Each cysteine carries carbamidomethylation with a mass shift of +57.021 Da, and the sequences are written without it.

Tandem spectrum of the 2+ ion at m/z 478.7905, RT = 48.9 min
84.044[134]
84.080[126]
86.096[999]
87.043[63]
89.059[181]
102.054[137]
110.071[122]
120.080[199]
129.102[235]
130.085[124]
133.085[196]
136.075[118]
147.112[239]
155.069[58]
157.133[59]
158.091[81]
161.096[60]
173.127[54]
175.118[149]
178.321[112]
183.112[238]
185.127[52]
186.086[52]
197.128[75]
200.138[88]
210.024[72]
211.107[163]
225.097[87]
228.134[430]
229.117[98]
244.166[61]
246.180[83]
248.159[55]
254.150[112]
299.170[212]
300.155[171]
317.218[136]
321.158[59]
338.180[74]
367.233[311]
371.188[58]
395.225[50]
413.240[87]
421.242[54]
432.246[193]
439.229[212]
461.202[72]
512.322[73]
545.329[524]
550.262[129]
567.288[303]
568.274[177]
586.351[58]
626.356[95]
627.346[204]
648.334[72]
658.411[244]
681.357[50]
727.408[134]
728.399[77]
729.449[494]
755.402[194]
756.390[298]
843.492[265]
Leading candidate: LNAILDAVK
Certainty: near certain, 99%
Next best: none close
Error: -4.0 ppm
Share of listed intensity explained: 51%
Bond coverage: 8 of 8
Protein: Hydrogenase maturation factor HypA (hypA, Q6M0H0)
Protein positions: 11-19
Taxon: Methanococcus maripaludis
Neutral mass: 955.566 Da
Peptide ends: one end was not made by the enzyme
Residues whose order the peaks leave open: none
Labelled peaks:
m/z 86.10: L/I immonium
m/z 545.33: y5+
m/z 729.45: y7+
m/z 228.13: b2+
m/z 843.49: y8+
m/z 658.41: y6+
m/z 147.11: y1+
m/z 129.10: y1-H2O+
m/z 299.17: b3+
m/z 432.25: y4+
m/z 300.16: internal LDA
m/z 211.11: b2-NH3+
m/z 317.22: y3+
m/z 84.08: K-NH3 immonium
m/z 130.09: y1-NH3+
m/z 229.12: internal LD
m/z 200.14: a2+
m/z 413.24: y8-H2O++
m/z 246.18: y2+
m/z 158.09: internal NA-CO
m/z 157.13: internal AI-CO
m/z 185.13: internal AI
m/z 186.09: internal NA
m/z 395.23: b4-NH3+

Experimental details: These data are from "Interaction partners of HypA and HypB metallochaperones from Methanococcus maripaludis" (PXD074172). The specimen is from Methanococcus maripaludis. Experimental condition: material: Strep-Tactin affinity-purified protein complexes. Digestion enzyme: trypsin. MS/MS acquired on Orbitrap Fusion Lumos.